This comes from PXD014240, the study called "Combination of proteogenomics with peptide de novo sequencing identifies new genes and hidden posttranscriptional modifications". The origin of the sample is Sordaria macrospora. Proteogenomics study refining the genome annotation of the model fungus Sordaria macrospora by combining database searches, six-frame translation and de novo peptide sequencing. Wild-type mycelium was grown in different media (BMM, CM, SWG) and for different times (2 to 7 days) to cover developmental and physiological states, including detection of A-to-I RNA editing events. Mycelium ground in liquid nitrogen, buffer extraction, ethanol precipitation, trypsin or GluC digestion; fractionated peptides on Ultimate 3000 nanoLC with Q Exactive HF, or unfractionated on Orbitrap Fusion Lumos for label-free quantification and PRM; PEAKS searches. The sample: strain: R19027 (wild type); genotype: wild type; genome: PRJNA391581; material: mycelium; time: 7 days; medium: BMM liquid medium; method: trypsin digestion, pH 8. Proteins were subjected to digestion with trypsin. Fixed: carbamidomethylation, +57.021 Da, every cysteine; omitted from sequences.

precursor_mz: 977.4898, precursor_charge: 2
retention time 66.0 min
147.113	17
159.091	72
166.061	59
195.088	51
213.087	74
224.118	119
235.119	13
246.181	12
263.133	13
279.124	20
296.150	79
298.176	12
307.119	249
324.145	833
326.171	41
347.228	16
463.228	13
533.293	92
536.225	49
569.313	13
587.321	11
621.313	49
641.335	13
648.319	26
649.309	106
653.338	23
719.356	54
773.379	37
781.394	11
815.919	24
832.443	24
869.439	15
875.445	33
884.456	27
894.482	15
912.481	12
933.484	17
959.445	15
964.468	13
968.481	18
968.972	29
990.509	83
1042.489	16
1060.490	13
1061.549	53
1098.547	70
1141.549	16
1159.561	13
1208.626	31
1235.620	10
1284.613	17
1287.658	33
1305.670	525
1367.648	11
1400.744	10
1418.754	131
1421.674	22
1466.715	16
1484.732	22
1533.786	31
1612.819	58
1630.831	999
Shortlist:
1. WHPDIPFAGTIADGETVK - almost certain
PTMs: none
Formula: C90H132N22O27
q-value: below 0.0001
Taxon: Sordaria macrospora
Labelled peaks:
* 147.113 = y1
* 159.091 = imm(W)
* 213.087 = int. PD
* 235.119 = int. HP
* 246.181 = y2
* 296.150 = a2
* 324.145 = b2
* 326.171 = int. PDI
* 347.228 = y3
* 463.228 = int. HPDI
* 533.293 = y5
* 536.225 = b4
* 587.321 = int. PFAGTI
* 621.313 = a5
* 648.319 = y6
* 649.309 = b5
* 653.338 = y13++
* 719.356 = y7
* 815.919 = y16++
* 832.443 = y8
* 875.445 = y17-H2O++
* 884.456 = y17++
* 933.484 = y9
* 964.468 = b8
* 968.481 = precursor-H2O++
* 968.972 = precursor-NH3++
* 990.509 = y10
* 1061.549 = y11
* 1235.620 = b11
* 1287.658 = y13-H2O
* 1305.670 = y13
* 1400.744 = y14-H2O
* 1418.754 = y14
* 1421.674 = b13
* 1533.786 = y15
* 1612.819 = y16-H2O
* 1630.831 = y16